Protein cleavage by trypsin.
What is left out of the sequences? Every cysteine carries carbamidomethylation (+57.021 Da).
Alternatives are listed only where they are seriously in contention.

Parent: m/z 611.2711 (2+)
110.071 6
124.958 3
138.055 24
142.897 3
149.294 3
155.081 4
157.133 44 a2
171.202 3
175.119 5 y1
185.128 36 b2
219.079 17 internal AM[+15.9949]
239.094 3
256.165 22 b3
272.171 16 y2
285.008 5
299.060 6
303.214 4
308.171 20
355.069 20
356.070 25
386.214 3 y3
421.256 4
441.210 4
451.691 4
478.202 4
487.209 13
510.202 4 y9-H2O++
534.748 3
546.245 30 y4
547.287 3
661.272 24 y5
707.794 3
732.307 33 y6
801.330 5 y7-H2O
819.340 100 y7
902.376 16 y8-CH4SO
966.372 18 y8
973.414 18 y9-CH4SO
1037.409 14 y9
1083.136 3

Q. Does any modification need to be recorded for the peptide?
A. Yes. Modification(s): oxidation on M4.

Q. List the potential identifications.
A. ALAM[+15.9949]SADCNPR
Est. probability: 99%

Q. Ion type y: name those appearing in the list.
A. y1, y2, y3, y4, y5, y6, y7, y8 and y9.

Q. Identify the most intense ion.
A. The peak at m/z 819.340 belongs to y7, i.e. the last 7 residues (SADCNPR), charge 1+.